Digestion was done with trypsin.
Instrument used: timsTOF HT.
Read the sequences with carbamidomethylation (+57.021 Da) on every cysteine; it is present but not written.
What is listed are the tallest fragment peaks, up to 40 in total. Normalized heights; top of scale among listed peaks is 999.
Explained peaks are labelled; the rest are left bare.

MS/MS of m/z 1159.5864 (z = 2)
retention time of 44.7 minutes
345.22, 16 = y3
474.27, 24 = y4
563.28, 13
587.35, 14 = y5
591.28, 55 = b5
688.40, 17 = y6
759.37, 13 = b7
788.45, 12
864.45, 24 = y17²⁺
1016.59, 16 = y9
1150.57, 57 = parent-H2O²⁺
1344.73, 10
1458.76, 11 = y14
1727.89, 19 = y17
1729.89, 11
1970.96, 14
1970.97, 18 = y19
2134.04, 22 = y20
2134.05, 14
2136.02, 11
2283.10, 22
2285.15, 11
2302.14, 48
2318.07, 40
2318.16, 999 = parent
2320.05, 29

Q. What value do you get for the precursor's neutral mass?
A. 2317.158 Da, the result of (m/z minus 1.00728) times 2.

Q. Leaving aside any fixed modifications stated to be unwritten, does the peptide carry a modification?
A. Yes, the peptide carries deamidation on Q19.

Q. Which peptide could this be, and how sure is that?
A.
1. IAYNEPATNGDGVNLTTIQ(+0.98)GIR	98%

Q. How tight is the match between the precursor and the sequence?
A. The calculated m/z equals 1159.5848; accordingly, the error equals +1.4 ppm.

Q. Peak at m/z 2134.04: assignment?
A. m/z 2134.04 is labelled y20, which refers to the last 20 residues (YNEPATNGDGVNLTTIQGIR), charge 1+.

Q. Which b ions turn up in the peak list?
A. b5 and b7.

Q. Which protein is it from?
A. T9SS C-terminal target domain-containing protein (D1632_04700, A0A3M7LCL1), residues 300 to 321.